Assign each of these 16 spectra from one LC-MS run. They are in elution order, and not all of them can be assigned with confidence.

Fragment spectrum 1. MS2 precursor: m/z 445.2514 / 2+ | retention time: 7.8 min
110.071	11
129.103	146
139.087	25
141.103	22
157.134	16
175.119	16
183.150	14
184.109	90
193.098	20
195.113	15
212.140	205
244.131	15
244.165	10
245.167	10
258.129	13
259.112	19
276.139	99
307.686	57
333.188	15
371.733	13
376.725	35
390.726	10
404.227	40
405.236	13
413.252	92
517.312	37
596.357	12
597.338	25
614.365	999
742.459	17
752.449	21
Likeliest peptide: M[+15.9949]KPLAGSR[+14.0157] - 0.45
Ions assigned:
110.071	11	unknown
129.103	146	unknown
139.087	25	unknown
141.103	22	unknown
157.134	16	unknown
175.119	16	unknown
183.150	14	unknown
184.109	90	unknown
193.098	20	unknown
195.113	15	unknown
212.140	205	b2-64
244.131	15	unknown
244.165	10	unknown
245.167	10	unknown
258.129	13	b2-18
259.112	19	b2-17
276.139	99	b2
307.686	57	y6^2
333.188	15	y3
371.733	13	y7^2
376.725	35	unknown
390.726	10	unknown
404.227	40	y4
405.236	13	unknown
413.252	92	p-64^2
517.312	37	y5
596.357	12	y6-18
597.338	25	y6-17
614.365	999	y6
742.459	17	y7
752.449	21	unknown

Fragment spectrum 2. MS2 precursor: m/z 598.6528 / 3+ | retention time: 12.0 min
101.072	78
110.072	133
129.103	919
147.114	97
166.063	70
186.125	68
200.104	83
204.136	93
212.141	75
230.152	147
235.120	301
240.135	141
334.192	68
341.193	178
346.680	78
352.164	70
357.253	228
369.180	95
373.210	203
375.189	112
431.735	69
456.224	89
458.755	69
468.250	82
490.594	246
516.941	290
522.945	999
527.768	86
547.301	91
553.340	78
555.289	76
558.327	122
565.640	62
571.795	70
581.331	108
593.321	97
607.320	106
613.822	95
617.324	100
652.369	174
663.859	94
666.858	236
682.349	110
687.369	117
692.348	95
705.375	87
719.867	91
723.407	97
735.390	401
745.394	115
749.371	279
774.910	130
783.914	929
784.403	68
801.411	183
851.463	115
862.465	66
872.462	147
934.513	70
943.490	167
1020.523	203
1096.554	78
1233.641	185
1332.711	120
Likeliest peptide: [-18.0106]-EKEVLAAQAANEGKPEK - 0.60
Ions assigned:
101.072	78	imm. Q
110.072	133	unknown
129.103	919	y1-18
147.114	97	y1
166.063	70	unknown
186.125	68	unknown
200.104	83	unknown
204.136	93	unknown
212.141	75	a2
230.152	147	unknown
235.120	301	unknown
240.135	141	b2
334.192	68	unknown
341.193	178	unknown
346.680	78	unknown
352.164	70	unknown
357.253	228	unknown
369.180	95	b3
373.210	203	y3
375.189	112	unknown
431.735	69	unknown
456.224	89	unknown
458.755	69	unknown
468.250	82	b4
490.594	246	unknown
516.941	290	unknown
522.945	999	unknown
527.768	86	y10-17^2
547.301	91	unknown
553.340	78	a5
555.289	76	unknown
558.327	122	y5
565.640	62	unknown
571.795	70	y11^2
581.331	108	b5
593.321	97	unknown
607.320	106	y12^2
613.822	95	unknown
617.324	100	unknown
652.369	174	b6
663.859	94	y13^2
666.858	236	unknown
682.349	110	unknown
687.369	117	y6
692.348	95	unknown
705.375	87	unknown
719.867	91	unknown
723.407	97	b7
735.390	401	unknown
745.394	115	unknown
749.371	279	unknown
774.910	130	unknown
783.914	929	unknown
784.403	68	unknown
801.411	183	y7
851.463	115	b8
862.465	66	unknown
872.462	147	y8
934.513	70	unknown
943.490	167	y9
1020.523	203	unknown
1096.554	78	unknown
1233.641	185	unknown
1332.711	120	unknown

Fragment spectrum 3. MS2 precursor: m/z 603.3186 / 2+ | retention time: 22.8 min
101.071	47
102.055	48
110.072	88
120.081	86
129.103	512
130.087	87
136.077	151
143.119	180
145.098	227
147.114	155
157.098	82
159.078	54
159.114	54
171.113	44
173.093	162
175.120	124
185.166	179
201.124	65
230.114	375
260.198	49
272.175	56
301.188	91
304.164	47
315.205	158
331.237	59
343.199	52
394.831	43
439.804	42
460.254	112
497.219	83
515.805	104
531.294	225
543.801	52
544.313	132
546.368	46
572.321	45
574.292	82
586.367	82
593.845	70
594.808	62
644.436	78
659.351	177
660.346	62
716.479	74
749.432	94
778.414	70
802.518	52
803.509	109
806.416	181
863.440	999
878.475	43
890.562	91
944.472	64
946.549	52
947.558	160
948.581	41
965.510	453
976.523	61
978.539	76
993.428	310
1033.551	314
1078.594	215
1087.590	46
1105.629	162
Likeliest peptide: TAGIGFQAGVER - 0.99
Cleavage: one end was not made by the enzyme
Ions assigned:
101.071	47	imm. Q
102.055	48	imm. E
110.072	88	unknown
120.081	86	imm. F
129.103	512	unknown
130.087	87	unknown
136.077	151	unknown
143.119	180	unknown
145.098	227	a2
147.114	155	unknown
157.098	82	unknown
159.078	54	unknown
159.114	54	unknown
171.113	44	unknown
173.093	162	b2
175.120	124	y1
185.166	179	unknown
201.124	65	unknown
230.114	375	b3
260.198	49	unknown
272.175	56	unknown
301.188	91	unknown
304.164	47	y2
315.205	158	a4
331.237	59	unknown
343.199	52	b4
394.831	43	unknown
439.804	42	unknown
460.254	112	y4
497.219	83	unknown
515.805	104	unknown
531.294	225	y5
543.801	52	unknown
544.313	132	unknown
546.368	46	unknown
572.321	45	unknown
574.292	82	unknown
586.367	82	unknown
593.845	70	unknown
594.808	62	p-17^2
644.436	78	unknown
659.351	177	y6
660.346	62	unknown
716.479	74	unknown
749.432	94	unknown
778.414	70	unknown
802.518	52	unknown
803.509	109	unknown
806.416	181	y7
863.440	999	y8
878.475	43	unknown
890.562	91	unknown
944.472	64	unknown
946.549	52	unknown
947.558	160	unknown
948.581	41	unknown
965.510	453	unknown
976.523	61	y9
978.539	76	unknown
993.428	310	unknown
1033.551	314	y10
1078.594	215	unknown
1087.590	46	unknown
1105.629	162	unknown

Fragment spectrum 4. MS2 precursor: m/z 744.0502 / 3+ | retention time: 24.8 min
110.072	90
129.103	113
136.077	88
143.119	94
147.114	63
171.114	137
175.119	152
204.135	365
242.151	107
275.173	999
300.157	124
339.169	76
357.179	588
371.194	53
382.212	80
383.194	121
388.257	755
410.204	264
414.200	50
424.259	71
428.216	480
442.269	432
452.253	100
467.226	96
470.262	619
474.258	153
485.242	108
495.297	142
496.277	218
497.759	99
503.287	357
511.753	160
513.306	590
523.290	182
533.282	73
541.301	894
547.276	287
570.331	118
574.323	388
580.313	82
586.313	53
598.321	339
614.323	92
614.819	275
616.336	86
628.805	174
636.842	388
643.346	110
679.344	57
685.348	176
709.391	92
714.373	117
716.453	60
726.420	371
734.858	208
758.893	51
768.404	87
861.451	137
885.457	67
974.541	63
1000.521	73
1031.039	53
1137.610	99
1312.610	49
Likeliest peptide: AVEQN[+0.9840]RVSHAYLFAGPEGVGK - 0.75; else AVEQ[+0.9840]NRVSHAYLFAGPEGVGK - 0.15
The site of the modification is ambiguous.
Ions assigned for the leading candidate:
110.072	90	imm. H
129.103	113	y1-18
136.077	88	imm. Y
143.119	94	a2
147.114	63	y1
171.114	137	b2
175.119	152	unknown
204.135	365	y2
242.151	107	unknown
275.173	999	unknown
300.157	124	b3
339.169	76	int(VEQ-18)
357.179	588	int(VEQ)
371.194	53	unknown
382.212	80	unknown
383.194	121	int(PEGV)
388.257	755	unknown
410.204	264	b4-18
414.200	50	unknown
424.259	71	unknown
428.216	480	b4
442.269	432	unknown
452.253	100	unknown
467.226	96	unknown
470.262	619	unknown
474.258	153	unknown
485.242	108	unknown
495.297	142	unknown
496.277	218	unknown
497.759	99	unknown
503.287	357	unknown
511.753	160	b9^2
513.306	590	unknown
523.290	182	unknown
533.282	73	unknown
541.301	894	unknown
547.276	287	b10^2
570.331	118	unknown
574.323	388	unknown
580.313	82	unknown
586.313	53	y6
598.321	339	unknown
614.323	92	unknown
614.819	275	unknown
616.336	86	unknown
628.805	174	b11^2
636.842	388	unknown
643.346	110	y7
679.344	57	unknown
685.348	176	b12^2
709.391	92	unknown
714.373	117	y8
716.453	60	unknown
726.420	371	unknown
734.858	208	unknown
758.893	51	b13^2
768.404	87	unknown
861.451	137	y9
885.457	67	b8
974.541	63	y10
1000.521	73	unknown
1031.039	53	unknown
1137.610	99	y11
1312.610	49	unknown

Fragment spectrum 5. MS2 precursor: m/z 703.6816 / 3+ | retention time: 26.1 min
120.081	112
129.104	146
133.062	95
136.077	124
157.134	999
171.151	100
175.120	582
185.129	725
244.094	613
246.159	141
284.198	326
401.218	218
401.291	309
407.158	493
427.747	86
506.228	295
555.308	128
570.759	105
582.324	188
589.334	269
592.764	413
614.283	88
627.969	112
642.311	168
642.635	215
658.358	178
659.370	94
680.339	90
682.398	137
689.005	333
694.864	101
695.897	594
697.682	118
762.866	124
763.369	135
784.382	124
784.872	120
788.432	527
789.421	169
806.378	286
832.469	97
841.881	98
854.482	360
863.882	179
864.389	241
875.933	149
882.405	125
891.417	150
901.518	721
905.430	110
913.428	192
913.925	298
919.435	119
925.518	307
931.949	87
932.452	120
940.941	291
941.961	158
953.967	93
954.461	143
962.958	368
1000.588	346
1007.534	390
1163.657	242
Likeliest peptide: AIVVDSPTTFDAPVKEPER with a calcium ion in place of two protons (+37.947 Da); the site is not settled - 0.90
Ions assigned:
120.081	112	imm. F
129.104	146	unknown
133.062	95	unknown
136.077	124	unknown
157.134	999	a2
171.151	100	unknown
175.120	582	y1
185.129	725	b2
244.094	613	unknown
246.159	141	unknown
284.198	326	b3
401.218	218	y3
401.291	309	unknown
407.158	493	unknown
427.747	86	y7^2
506.228	295	unknown
555.308	128	unknown
570.759	105	unknown
582.324	188	unknown
589.334	269	unknown
592.764	413	unknown
614.283	88	unknown
627.969	112	unknown
642.311	168	y17^3
642.635	215	unknown
658.358	178	y5
659.370	94	unknown
680.339	90	unknown
682.398	137	unknown
689.005	333	unknown
694.864	101	unknown
695.897	594	unknown
697.682	118	p-18^3
762.866	124	y13^2
763.369	135	y13^2+i
784.382	124	unknown
784.872	120	unknown
788.432	527	unknown
789.421	169	unknown
806.378	286	y14^2
832.469	97	unknown
841.881	98	unknown
854.482	360	y7
863.882	179	y15^2
864.389	241	y15^2+i
875.933	149	unknown
882.405	125	unknown
891.417	150	unknown
901.518	721	unknown
905.430	110	unknown
913.428	192	y16^2
913.925	298	y16^2+i
919.435	119	unknown
925.518	307	y8
931.949	87	unknown
932.452	120	unknown
940.941	291	unknown
941.961	158	unknown
953.967	93	y17-18^2
954.461	143	y17-17^2
962.958	368	y17^2
1000.588	346	unknown
1007.534	390	unknown
1163.657	242	unknown

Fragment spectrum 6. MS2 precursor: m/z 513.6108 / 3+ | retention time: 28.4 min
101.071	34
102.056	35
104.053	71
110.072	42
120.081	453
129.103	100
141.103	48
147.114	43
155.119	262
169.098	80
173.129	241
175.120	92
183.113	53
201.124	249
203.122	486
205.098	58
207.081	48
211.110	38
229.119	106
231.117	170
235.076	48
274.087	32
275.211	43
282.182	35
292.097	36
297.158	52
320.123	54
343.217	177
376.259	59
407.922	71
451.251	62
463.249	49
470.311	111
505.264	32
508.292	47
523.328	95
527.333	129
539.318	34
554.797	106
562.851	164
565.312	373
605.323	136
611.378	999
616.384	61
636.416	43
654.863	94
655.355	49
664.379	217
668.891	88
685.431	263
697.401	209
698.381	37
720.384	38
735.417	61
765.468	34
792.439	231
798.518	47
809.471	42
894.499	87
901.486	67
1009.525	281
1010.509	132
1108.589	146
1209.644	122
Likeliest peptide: VMVTVDEE[+14.0157]VFTKK - 0.50; else VMVTVDE[+14.0157]EVFTKK - 0.15
The site of the modification is ambiguous.
Ions assigned for the leading candidate:
101.071	34	unknown
102.056	35	imm. E
104.053	71	imm. M
110.072	42	unknown
120.081	453	imm. F
129.103	100	y1-18
141.103	48	unknown
147.114	43	y1
155.119	262	unknown
169.098	80	unknown
173.129	241	unknown
175.120	92	unknown
183.113	53	unknown
201.124	249	unknown
203.122	486	a2
205.098	58	unknown
207.081	48	unknown
211.110	38	unknown
229.119	106	unknown
231.117	170	b2
235.076	48	unknown
274.087	32	unknown
275.211	43	y2
282.182	35	unknown
292.097	36	unknown
297.158	52	unknown
320.123	54	unknown
343.217	177	unknown
376.259	59	y3
407.922	71	unknown
451.251	62	unknown
463.249	49	unknown
470.311	111	unknown
505.264	32	y8^2
508.292	47	unknown
523.328	95	y4
527.333	129	unknown
539.318	34	unknown
554.797	106	y9^2
562.851	164	unknown
565.312	373	unknown
605.323	136	y10^2
611.378	999	unknown
616.384	61	unknown
636.416	43	unknown
654.863	94	y11^2
655.355	49	unknown
664.379	217	unknown
668.891	88	unknown
685.431	263	unknown
697.401	209	unknown
698.381	37	unknown
720.384	38	y12^2
735.417	61	unknown
765.468	34	y6
792.439	231	unknown
798.518	47	unknown
809.471	42	unknown
894.499	87	y7
901.486	67	unknown
1009.525	281	y8
1010.509	132	unknown
1108.589	146	y9
1209.644	122	y10

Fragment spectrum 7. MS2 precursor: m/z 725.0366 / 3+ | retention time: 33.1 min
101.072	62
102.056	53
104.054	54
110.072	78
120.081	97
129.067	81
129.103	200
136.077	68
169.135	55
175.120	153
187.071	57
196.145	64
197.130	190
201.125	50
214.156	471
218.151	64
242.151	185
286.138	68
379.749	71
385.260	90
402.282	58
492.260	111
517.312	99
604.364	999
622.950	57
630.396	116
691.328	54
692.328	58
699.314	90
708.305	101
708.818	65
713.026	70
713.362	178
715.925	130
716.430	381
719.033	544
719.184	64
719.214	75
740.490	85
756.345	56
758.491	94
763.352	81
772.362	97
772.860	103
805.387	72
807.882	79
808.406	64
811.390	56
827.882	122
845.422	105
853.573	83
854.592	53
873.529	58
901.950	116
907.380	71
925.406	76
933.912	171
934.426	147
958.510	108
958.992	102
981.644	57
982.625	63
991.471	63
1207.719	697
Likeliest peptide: EQLIFPEIEYDKIDKVR, carrying a calcium ion in place of two protons (+37.947 Da) at an undetermined site - 0.90
Ions assigned:
101.072	62	imm. Q
102.056	53	a1
104.054	54	unknown
110.072	78	unknown
120.081	97	imm. F
129.067	81	unknown
129.103	200	unknown
136.077	68	imm. Y
169.135	55	unknown
175.120	153	y1
187.071	57	unknown
196.145	64	unknown
197.130	190	unknown
201.125	50	unknown
214.156	471	unknown
218.151	64	unknown
242.151	185	unknown
286.138	68	unknown
379.749	71	y6^2
385.260	90	y3-17
402.282	58	y3
492.260	111	unknown
517.312	99	y4
604.364	999	unknown
622.950	57	unknown
630.396	116	y5
691.328	54	unknown
692.328	58	unknown
699.314	90	unknown
708.305	101	unknown
708.818	65	unknown
713.026	70	unknown
713.362	178	unknown
715.925	130	unknown
716.430	381	unknown
719.033	544	p-18^3
719.184	64	unknown
719.214	75	unknown
740.490	85	y6-18
756.345	56	unknown
758.491	94	y6
763.352	81	b12-18^2
772.362	97	b12^2
772.860	103	b12^2+i
805.387	72	unknown
807.882	79	unknown
808.406	64	unknown
811.390	56	unknown
827.882	122	unknown
845.422	105	y13^2
853.573	83	unknown
854.592	53	unknown
873.529	58	y7
901.950	116	y14^2
907.380	71	unknown
925.406	76	unknown
933.912	171	unknown
934.426	147	unknown
958.510	108	y15^2
958.992	102	unknown
981.644	57	unknown
982.625	63	unknown
991.471	63	b16-17^2
1207.719	697	unknown

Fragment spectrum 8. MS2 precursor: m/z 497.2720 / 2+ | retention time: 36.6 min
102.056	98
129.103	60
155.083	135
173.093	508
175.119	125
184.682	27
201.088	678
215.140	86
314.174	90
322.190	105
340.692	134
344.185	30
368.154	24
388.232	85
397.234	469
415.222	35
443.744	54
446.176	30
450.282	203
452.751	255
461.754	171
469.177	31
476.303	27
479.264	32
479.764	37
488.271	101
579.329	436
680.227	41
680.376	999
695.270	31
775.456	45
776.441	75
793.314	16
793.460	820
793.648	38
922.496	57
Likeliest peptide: AELTEKFR - 0.99
Cleavage: one end was not made by the enzyme
Ions assigned:
102.056	98	imm. E
129.103	60	unknown
155.083	135	unknown
173.093	508	a2
175.119	125	y1
184.682	27	unknown
201.088	678	b2
215.140	86	int(LT)
314.174	90	b3
322.190	105	y2
340.692	134	y5^2
344.185	30	int(ELT)
368.154	24	unknown
388.232	85	y6-18^2
397.234	469	y6^2
415.222	35	b4
443.744	54	unknown
446.176	30	unknown
450.282	203	y3
452.751	255	y7-18^2
461.754	171	y7^2
469.177	31	unknown
476.303	27	unknown
479.264	32	unknown
479.764	37	unknown
488.271	101	p-18^2
579.329	436	y4
680.227	41	unknown
680.376	999	y5
695.270	31	unknown
775.456	45	y6-18
776.441	75	y6-17
793.314	16	unknown
793.460	820	y6
793.648	38	unknown
922.496	57	y7

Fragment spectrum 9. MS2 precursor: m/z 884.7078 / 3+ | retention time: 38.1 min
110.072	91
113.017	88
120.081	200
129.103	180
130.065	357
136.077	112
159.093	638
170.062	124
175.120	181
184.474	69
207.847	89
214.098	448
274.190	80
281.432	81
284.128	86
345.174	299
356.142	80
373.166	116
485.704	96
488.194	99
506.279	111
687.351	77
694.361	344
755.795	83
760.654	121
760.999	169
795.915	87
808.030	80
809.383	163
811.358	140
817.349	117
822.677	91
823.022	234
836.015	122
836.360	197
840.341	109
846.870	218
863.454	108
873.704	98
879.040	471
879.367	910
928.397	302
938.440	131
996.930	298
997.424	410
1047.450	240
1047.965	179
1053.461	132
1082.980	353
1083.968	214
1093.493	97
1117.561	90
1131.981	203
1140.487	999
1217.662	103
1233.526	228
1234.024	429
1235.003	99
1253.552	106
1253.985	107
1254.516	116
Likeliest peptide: WWDATHYALFNGDDEDSTTMVR, carrying a sodium ion in place of a proton (+21.982 Da) at an undetermined site - 0.90
Ions assigned:
110.072	91	imm. H
113.017	88	unknown
120.081	200	imm. F
129.103	180	unknown
130.065	357	unknown
136.077	112	imm. Y
159.093	638	imm. W
170.062	124	unknown
175.120	181	y1
184.474	69	unknown
207.847	89	unknown
214.098	448	unknown
274.190	80	y2
281.432	81	unknown
284.128	86	unknown
345.174	299	a2
356.142	80	unknown
373.166	116	b2
485.704	96	unknown
488.194	99	b3
506.279	111	y4
687.351	77	unknown
694.361	344	y6
755.795	83	unknown
760.654	121	unknown
760.999	169	unknown
795.915	87	unknown
808.030	80	unknown
809.383	163	y7
811.358	140	y14^2
817.349	117	unknown
822.677	91	unknown
823.022	234	unknown
836.015	122	unknown
836.360	197	unknown
840.341	109	unknown
846.870	218	y15^2
863.454	108	unknown
873.704	98	unknown
879.040	471	p-17^3
879.367	910	p-17^3+i
928.397	302	y16^2
938.440	131	y8
996.930	298	y17^2
997.424	410	y17^2+i
1047.450	240	y18^2
1047.965	179	unknown
1053.461	132	y9
1082.980	353	y19^2
1083.968	214	unknown
1093.493	97	unknown
1117.561	90	unknown
1131.981	203	y20-17^2
1140.487	999	y20^2
1217.662	103	unknown
1233.526	228	y21^2
1234.024	429	y21^2+i
1235.003	99	unknown
1253.552	106	unknown
1253.985	107	unknown
1254.516	116	unknown

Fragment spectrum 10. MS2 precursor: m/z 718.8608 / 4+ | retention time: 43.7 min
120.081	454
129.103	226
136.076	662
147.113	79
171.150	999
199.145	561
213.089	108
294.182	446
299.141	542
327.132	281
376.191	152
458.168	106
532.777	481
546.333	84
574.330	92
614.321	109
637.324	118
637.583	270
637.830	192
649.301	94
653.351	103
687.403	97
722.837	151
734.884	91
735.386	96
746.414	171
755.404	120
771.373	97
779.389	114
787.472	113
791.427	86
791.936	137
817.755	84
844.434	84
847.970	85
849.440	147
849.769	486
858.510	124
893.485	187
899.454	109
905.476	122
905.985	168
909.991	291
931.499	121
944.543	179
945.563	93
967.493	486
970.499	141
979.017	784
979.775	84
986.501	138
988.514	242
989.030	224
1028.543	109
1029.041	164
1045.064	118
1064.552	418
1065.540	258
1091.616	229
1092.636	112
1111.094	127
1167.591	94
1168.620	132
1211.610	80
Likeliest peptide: unidentified

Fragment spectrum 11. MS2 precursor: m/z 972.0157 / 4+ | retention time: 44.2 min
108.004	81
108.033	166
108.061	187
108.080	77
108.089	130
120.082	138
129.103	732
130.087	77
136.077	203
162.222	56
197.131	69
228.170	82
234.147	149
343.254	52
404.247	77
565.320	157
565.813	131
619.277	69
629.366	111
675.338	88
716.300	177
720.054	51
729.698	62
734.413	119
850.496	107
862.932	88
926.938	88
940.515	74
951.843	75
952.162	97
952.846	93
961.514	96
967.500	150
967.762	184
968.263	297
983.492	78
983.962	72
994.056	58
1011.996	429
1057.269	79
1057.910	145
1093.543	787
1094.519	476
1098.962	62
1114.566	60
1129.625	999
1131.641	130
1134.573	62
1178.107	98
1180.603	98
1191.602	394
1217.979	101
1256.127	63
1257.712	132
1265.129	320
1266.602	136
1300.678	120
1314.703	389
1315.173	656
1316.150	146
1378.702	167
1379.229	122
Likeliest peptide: no reliable match

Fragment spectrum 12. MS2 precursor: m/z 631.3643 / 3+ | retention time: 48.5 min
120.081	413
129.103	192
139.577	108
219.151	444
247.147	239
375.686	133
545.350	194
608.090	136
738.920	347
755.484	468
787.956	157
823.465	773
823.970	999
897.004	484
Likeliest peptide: VFAVSVLAQEAPLSLIGR with a sodium ion in place of a proton (+21.982 Da) (unlocalised) - 0.40
Ions assigned:
120.081	413	imm. F
129.103	192	unknown
139.577	108	unknown
219.151	444	a2
247.147	239	b2
375.686	133	unknown
545.350	194	y5
608.090	136	unknown
738.920	347	unknown
755.484	468	y7
787.956	157	y15^2
823.465	773	y16^2
823.970	999	y16^2+i
897.004	484	y17^2

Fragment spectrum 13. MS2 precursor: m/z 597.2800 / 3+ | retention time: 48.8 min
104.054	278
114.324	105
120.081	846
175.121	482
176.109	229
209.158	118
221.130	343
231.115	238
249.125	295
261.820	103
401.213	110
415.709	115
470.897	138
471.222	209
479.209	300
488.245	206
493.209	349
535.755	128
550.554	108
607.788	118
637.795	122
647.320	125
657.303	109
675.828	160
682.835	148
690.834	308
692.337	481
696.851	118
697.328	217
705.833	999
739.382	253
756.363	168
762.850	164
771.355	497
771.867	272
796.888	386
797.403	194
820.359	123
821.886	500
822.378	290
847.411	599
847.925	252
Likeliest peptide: FTMPVLEELGFSPER, carrying a calcium ion in place of two protons (+37.947 Da) at an undetermined site - 0.90
Ions assigned:
104.054	278	imm. M
114.324	105	unknown
120.081	846	imm. F
175.121	482	y1
176.109	229	unknown
209.158	118	unknown
221.130	343	a2
231.115	238	b2-18
249.125	295	b2
261.820	103	unknown
401.213	110	y3
415.709	115	unknown
470.897	138	unknown
471.222	209	y4-17
479.209	300	unknown
488.245	206	y4
493.209	349	unknown
535.755	128	unknown
550.554	108	unknown
607.788	118	unknown
637.795	122	unknown
647.320	125	unknown
657.303	109	y11^2
675.828	160	unknown
682.835	148	unknown
690.834	308	unknown
692.337	481	y6
696.851	118	unknown
697.328	217	y12-17^2
705.833	999	y12^2
739.382	253	unknown
756.363	168	unknown
762.850	164	y13-17^2
771.355	497	y13^2
771.867	272	unknown
796.888	386	unknown
797.403	194	unknown
820.359	123	unknown
821.886	500	y14^2
822.378	290	unknown
847.411	599	unknown
847.925	252	unknown

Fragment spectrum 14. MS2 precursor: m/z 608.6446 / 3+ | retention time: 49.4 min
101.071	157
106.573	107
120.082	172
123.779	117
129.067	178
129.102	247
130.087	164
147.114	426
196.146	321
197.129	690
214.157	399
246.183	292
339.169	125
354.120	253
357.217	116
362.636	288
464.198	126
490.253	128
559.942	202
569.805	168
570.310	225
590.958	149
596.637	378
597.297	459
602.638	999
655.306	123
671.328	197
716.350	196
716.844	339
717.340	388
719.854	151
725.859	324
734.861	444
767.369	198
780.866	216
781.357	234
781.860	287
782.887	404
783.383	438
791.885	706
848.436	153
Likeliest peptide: QINGASDLASLLLDEVK with a calcium ion in place of two protons (+37.947 Da) (unlocalised) - 0.40
Ions assigned:
101.071	157	a1
106.573	107	unknown
120.082	172	unknown
123.779	117	unknown
129.067	178	int(GA)
129.102	247	y1-18
130.087	164	y1-17
147.114	426	y1
196.146	321	unknown
197.129	690	unknown
214.157	399	a2
246.183	292	y2
339.169	125	b3-17
354.120	253	unknown
357.217	116	y3-18
362.636	288	unknown
464.198	126	unknown
490.253	128	y4
559.942	202	unknown
569.805	168	unknown
570.310	225	unknown
590.958	149	unknown
596.637	378	unknown
597.297	459	unknown
602.638	999	p-18^3
655.306	123	unknown
671.328	197	unknown
716.350	196	unknown
716.844	339	unknown
717.340	388	unknown
719.854	151	unknown
725.859	324	y14-18^2
734.861	444	y14^2
767.369	198	unknown
780.866	216	unknown
781.357	234	unknown
781.860	287	unknown
782.887	404	y15-18^2
783.383	438	y15-17^2
791.885	706	y15^2
848.436	153	y16^2

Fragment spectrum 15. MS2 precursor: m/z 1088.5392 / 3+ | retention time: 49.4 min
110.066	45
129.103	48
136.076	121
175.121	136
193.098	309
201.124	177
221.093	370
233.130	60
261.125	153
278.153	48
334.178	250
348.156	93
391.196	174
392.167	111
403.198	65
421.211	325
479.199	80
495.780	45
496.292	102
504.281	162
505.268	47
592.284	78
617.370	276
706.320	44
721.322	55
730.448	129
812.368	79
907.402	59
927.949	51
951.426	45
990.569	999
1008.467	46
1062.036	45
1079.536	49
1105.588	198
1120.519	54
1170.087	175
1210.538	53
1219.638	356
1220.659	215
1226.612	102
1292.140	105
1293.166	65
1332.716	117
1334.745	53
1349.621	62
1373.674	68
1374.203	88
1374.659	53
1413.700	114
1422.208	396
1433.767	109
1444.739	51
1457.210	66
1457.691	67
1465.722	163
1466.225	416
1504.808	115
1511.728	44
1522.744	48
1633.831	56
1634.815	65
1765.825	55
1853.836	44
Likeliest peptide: no reliable match

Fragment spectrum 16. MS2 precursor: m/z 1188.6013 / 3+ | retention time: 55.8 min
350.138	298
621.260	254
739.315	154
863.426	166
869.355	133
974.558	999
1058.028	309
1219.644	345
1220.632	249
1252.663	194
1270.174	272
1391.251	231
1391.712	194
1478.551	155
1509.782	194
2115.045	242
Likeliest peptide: AYDYGDVAGLTPLLPMYTLGAEFMPPGIHAGGLR - 0.60
Ions assigned:
350.138	298	b3
621.260	254	unknown
739.315	154	unknown
863.426	166	unknown
869.355	133	unknown
974.558	999	y10
1058.028	309	y20^2
1219.644	345	y23^2
1220.632	249	unknown
1252.663	194	y12
1270.174	272	y24^2
1391.251	231	unknown
1391.712	194	unknown
1478.551	155	unknown
1509.782	194	y15
2115.045	242	y20

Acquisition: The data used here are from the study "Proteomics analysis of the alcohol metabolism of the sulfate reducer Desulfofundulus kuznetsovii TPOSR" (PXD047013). Organism(s): Desulfofundulus sp. TPOSR. Sample details: strain: TPOSR (DSM 110707); genome: GCF_011393055.1; material: cells; treatment: lactate (20 mM) as electron donor; time: mid-exponential phase. Enzymatic digestion was performed using trypsin. The mass spectrometer used was Orbitrap Exploris 480, with HCD as the fragmentation method.